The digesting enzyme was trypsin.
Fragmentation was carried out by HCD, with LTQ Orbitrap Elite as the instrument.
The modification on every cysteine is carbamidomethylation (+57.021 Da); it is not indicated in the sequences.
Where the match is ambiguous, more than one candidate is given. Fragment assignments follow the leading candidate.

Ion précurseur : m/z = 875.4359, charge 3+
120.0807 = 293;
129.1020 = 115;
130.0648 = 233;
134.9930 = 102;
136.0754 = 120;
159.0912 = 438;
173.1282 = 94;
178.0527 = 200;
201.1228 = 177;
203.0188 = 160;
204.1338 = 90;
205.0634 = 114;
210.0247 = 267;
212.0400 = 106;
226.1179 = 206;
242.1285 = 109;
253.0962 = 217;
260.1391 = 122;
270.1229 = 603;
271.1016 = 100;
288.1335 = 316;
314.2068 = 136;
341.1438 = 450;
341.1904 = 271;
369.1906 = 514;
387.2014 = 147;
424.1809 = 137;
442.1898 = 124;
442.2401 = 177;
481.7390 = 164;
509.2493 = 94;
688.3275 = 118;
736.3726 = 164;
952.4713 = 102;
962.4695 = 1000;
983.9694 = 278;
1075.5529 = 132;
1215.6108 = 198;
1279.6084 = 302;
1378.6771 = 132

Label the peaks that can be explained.
204.13 -> y2 +GK | 341.19 -> y3 +H | 442.24 -> y4 +T | 736.37 -> y6 +FF | 962.47 -> y8 +PE | 481.74 -> y8(2+) | 1075.55 -> y9 +I | 1279.61 -> y11 +GM(ox) | 1378.68 -> y12 +V | 983.97 -> y17(2+) | 288.13 -> b2 +WT | 387.20 -> b3 +V | 129.10 -> y1-H2O | 1215.61 -> y11-CH4SO | 270.12 -> b2-H2O | 369.19 -> b3-H2O | 260.14 -> a2 | 173.13 -> internal TV-CO | 201.12 -> internal TV | 205.06 -> internal GM(ox) | 226.12 -> internal PQ | 314.21 -> internal TVL | 341.14 -> internal PQD | 442.19 -> internal PQDT | 688.33 -> internal PQDTFV | 120.08 -> imm. F | 159.09 -> imm. W

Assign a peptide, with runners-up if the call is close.
WTVLSAPQDTFVGM(ox)IPEFFTHGK
Estimated probability: 0.99